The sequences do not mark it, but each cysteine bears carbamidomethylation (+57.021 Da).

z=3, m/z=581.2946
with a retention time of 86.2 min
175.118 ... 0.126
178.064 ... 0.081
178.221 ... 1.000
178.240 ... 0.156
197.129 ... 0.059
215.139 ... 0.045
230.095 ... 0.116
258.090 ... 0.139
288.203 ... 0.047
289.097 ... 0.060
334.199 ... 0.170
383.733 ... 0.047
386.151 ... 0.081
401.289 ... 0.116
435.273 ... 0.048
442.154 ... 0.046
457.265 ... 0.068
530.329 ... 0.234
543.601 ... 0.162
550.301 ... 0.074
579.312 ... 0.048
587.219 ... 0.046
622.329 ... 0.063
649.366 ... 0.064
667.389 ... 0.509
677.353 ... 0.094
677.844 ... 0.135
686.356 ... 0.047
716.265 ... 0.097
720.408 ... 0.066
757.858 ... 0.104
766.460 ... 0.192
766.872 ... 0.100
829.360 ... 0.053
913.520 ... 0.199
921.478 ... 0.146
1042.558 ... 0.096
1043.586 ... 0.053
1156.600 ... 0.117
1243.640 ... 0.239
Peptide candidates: {"IPCQSNEFVHELLR": 0.99}
Mods: only the fixed ones; Molecular formula: C76H120N22O23S; Error: +0.1 ppm; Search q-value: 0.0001; Measured neutral mass: 1740.862 Da
Annotated peaks: 175.118: y1 | 230.095: internal PC-CO | 258.090: internal PC | 288.203: y2 | 289.097: internal CQ | 334.199: y5^2+ | 383.733: y6^2+ | 386.151: internal PCQ | 401.289: y3 | 457.265: y7^2+ | 530.329: y4 | 543.601: y13^3+ | 622.329: y10^2+ | 649.366: y5-H2O | 667.389: y5 | 677.353: y11-H2O^2+ | 677.844: y11-NH3^2+ | 686.356: y11^2+ | 716.265: internal PCQSNE | 757.858: y12-NH3^2+ | 766.460: y6 | 829.360: b7 | 913.520: y7 | 1042.558: y8 | 1156.600: y9 | 1243.640: y10

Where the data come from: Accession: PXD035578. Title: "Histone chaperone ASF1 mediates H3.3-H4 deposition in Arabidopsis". The specimen is from Arabidopsis thaliana. Co-immunoprecipitation of epitope-tagged ASF1 from young inflorescences; urea digestion with Lys-C and trypsin; C18 desalting; 140 min nano-LC gradient on an in-house ReproSil C18 column; Orbitrap Fusion/Lumos MS/MS. Sample conditions: strain: Col-0; method: IP-MS, 140 min gradient, Orbitrap. Protease: trypsin. The peptide ions were fragmented by HCD.